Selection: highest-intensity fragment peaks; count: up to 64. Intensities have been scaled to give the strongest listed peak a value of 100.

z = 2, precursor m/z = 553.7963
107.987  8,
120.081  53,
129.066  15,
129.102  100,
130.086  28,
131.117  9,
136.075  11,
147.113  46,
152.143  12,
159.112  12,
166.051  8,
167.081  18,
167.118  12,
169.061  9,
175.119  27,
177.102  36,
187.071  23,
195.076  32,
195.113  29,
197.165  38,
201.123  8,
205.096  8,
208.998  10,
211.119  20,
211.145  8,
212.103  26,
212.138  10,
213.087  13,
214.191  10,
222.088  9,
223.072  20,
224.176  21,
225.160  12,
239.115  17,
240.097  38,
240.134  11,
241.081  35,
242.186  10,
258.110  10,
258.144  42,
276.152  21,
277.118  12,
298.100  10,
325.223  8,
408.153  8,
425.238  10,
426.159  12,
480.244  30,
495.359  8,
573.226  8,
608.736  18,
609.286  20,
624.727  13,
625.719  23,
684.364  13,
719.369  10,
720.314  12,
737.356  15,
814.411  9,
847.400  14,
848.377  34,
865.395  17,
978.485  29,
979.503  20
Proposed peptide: KLQQEGFEK (firm)
Modified residues: none
Monoisotopic mass: 1105.5768 Da
Taxon: Mytilus galloprovincialis
Peak identities: 120.081 -> F immonium, 129.102 -> y1-H2O, 130.086 -> y1-NH3, 147.113 -> y1, 214.191 -> a2, 224.176 -> b2-H2O, 225.160 -> b2-NH3, 242.186 -> b2, 258.144 -> y2-H2O, 276.152 -> y2, 480.244 -> y4, 609.286 -> y5, 684.364 -> b6, 720.314 -> y6-NH3, 814.411 -> b7-NH3, 847.400 -> y7-H2O, 848.377 -> y7-NH3, 865.395 -> y7, 978.485 -> y8

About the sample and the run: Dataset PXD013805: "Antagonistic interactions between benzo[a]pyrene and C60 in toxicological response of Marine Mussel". Species sampled: Mytilus galloprovincialis. Peptides were generated by digestion with trypsin. Instrument: LTQ Orbitrap Velos.